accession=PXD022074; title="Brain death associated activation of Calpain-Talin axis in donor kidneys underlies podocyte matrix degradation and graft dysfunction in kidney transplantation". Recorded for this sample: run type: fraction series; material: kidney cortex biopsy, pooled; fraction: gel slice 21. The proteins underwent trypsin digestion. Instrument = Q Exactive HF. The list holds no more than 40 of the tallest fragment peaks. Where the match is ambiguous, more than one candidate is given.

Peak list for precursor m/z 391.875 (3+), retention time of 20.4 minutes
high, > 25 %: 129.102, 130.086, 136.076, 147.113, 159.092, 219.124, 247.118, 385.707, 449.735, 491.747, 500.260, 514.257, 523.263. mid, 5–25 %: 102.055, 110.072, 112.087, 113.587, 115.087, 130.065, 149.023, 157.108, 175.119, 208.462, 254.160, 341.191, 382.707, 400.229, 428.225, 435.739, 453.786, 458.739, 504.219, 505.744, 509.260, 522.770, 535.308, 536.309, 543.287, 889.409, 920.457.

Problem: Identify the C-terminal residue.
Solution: Residue: lysine (K).

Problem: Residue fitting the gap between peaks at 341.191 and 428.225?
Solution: With a residue mass of 87.032, serine (S) matches the gap of 87.034.

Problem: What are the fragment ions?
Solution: {"y1": 147.11, "y7": 920.46, "y8++": 509.26, "b2": 254.16, "b3": 341.19, "b4": 428.23, "b6++": 385.71, "b7++": 449.74, "b8++": 514.26, "y1-H2O": 129.10, "y1-NH3": 130.09, "y4-NH3": 543.29, "b8-NH3++": 505.74, "a4": 400.23, "immonium E": 102.06, "immonium R-NH3": 112.09, "immonium W": 159.09}

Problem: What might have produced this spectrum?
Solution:
- RPSSWRQEK 99%

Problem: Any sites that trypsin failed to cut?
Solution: missed=1; after R6.

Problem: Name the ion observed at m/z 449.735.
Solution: m/z 449.735 is due to b7++, that is, the first 7 residues (RPSSWRQ), charge 2+.

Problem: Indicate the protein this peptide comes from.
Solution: Peptidyl-prolyl cis-trans isomerase NIMA-interacting 1 (PIN1, Q13526), residues 69 to 77.